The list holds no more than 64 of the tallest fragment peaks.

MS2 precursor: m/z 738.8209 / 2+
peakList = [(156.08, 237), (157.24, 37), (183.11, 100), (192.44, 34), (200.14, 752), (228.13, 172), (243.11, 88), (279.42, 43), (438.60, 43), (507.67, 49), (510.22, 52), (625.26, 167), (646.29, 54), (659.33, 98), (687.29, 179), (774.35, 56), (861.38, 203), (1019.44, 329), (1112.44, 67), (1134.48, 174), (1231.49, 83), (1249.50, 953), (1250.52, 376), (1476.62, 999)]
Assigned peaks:
156.08  y1 +H
243.11  y2 +S
659.33  y5 +RPY
774.35  y6 +D
861.38  y7 +S
1019.44  y9 +GT
510.22  y9(2+)
1134.48  y10 +D
1249.50  y11 +D
625.26  y11(2+)
228.13  b2 +NI
1231.49  y11-H2O
200.14  a2
1476.62  precursor
What it could be:
* NIDDGTSDRPYSH, high, 99%
Modified residues: none
Chemical formula: C60H89N19O25
Calculated monoisotopic mass: 1475.6277 Da
Matched intensity: 82%
Backbone bonds with an ion: 8 of 12
Protein match: Large ribosomal subunit protein eL27 (RPL27, P61353)
Neutral mass: 1475.627 Da

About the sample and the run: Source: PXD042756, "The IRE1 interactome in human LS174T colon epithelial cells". Material from Homo sapiens was analysed. Sample conditions: strain: LS174T; material: colon epithelial cell line. Proteolytic enzyme: trypsin. Which instrument? Q Exactive. Charge deconvolution was applied to those fragments whose charge was readable.